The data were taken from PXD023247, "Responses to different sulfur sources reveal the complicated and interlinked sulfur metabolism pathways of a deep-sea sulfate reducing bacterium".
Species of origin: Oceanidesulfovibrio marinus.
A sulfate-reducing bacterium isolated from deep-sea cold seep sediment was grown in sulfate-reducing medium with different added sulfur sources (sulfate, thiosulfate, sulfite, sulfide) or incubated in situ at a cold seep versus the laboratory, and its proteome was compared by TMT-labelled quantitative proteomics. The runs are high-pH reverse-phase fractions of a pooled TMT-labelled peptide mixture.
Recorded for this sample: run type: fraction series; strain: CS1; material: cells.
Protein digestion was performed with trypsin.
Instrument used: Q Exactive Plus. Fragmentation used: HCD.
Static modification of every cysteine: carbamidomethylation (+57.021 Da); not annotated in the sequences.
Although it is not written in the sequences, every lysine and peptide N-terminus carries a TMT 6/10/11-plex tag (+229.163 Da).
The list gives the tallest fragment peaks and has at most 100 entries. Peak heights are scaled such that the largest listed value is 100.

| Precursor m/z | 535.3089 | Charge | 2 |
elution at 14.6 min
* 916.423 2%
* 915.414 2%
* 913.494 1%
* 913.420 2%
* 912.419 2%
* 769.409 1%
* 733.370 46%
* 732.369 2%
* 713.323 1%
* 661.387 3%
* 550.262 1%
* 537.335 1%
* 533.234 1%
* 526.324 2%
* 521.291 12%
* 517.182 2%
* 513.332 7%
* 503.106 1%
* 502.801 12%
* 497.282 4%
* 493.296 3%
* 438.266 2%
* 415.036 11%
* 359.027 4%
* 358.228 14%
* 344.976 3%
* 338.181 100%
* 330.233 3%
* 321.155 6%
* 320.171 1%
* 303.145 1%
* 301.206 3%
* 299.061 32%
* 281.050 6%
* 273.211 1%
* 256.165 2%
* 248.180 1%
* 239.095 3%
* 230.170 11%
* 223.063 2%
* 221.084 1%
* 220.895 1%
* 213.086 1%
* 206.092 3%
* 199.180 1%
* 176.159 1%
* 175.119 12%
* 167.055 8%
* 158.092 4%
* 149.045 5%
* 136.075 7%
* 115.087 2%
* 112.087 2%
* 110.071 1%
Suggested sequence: AHVFGPGR
Confidence: uncertain
Next best: -
Marked peaks:
110.071 immonium H
112.087 immonium R-NH3
158.092 y1-NH3+
175.119 y1+
230.170 whole tag
273.211 a1+
301.206 b1+
438.266 b2+
537.335 b3+
769.409 y7+